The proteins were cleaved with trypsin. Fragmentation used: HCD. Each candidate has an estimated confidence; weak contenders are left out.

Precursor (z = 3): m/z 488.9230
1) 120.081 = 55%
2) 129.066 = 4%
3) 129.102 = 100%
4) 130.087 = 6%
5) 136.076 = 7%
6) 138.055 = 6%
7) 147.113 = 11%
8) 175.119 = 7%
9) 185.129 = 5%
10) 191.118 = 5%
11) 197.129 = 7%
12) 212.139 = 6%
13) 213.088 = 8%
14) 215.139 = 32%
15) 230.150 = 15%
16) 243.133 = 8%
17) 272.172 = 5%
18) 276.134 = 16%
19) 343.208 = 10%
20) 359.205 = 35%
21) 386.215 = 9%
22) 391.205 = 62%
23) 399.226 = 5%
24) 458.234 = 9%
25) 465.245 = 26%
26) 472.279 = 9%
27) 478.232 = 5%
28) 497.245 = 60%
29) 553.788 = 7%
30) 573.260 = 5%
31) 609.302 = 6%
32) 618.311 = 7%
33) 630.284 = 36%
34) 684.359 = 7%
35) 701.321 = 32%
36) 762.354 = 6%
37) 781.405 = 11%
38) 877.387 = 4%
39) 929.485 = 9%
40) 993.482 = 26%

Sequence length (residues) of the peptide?
Residue count: 12.

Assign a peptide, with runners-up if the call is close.
#1 TKEIPDFRPSM[Oxidation]K (99%)

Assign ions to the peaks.
ion	m/z
immonium F	120.081
y1-H2O	129.102
y1-NH3	130.087
y1	147.113
b2-H2O	212.139
int(PD)	213.088
int(EI-CO)	215.139
b2	230.150
int(EI)	243.133
y6-CH4SO^2	359.205
y6^2	391.205
y8-CH4SO^2	465.245
b4	472.279
y4	478.232
y8^2	497.245
y9^2	553.788
y10-H2O^2	609.302
y10^2	618.311
b6	684.359
y6	781.405
y8-CH4SO	929.485
y8	993.482

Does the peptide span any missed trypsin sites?
The missed-cleavage count is 1, with no cut after K2.

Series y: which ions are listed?
y1, y4, y6, y8, y9 and y10.

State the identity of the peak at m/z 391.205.
m/z: 391.205 | Ion: y6^2 | Description: the last 6 residues (FRPSMK), charge 2+